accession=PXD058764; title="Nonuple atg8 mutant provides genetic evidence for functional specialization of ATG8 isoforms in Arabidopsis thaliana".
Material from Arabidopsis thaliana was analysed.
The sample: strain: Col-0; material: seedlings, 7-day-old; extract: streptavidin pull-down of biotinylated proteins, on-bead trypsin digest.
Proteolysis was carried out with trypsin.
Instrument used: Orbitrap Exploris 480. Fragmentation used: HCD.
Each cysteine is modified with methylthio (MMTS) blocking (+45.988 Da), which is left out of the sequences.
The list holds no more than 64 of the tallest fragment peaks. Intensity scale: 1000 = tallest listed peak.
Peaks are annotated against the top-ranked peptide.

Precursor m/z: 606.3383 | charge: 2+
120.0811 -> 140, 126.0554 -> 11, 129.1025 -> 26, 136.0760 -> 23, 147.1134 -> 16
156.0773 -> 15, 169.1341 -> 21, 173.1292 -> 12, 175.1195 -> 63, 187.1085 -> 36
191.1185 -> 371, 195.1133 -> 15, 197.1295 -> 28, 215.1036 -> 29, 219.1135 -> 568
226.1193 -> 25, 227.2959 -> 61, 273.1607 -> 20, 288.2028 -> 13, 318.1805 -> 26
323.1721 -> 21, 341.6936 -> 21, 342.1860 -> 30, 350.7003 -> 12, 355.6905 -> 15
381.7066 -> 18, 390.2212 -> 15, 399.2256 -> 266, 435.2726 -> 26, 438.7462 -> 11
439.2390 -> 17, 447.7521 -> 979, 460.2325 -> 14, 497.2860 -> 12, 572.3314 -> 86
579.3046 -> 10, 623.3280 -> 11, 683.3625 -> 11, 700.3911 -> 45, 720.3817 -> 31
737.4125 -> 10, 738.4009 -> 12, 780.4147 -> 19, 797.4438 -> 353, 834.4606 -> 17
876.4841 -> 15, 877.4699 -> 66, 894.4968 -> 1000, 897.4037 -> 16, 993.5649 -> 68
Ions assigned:
y7 894.50
y7++ 447.75
b2 219.11
a2 191.12
y6 797.44
y6++ 399.23
immonium F 120.08
y4 572.33
y8 993.56
y7-NH3 877.47
y1 175.12
y5 700.39
int. PPQHFI 720.38
y5-NH3++ 342.19
int. VP 197.13
b3 318.18
y3 435.27
int. PQ 226.12
int. PPQ 323.17
int. VP-CO 169.13
y6-NH3 780.41
y7-NH3++ 439.24
int. PP 195.11
int. PPQH 460.23
y2 288.20
y5++ 350.70
y8++ 497.29
y5-NH3 683.36
int. PQHFI 623.33
Leading candidate: AFVPPQHFIR
Assignment confidence: 0.99
Chemical formula: C59H86N16O12
Theoretical neutral mass: 1210.6611 Da
Error: +0.8 ppm
Bond coverage: 8 of 9
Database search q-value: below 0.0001
Neutral mass: 1210.662 Da
Order taken from the database: A1-F2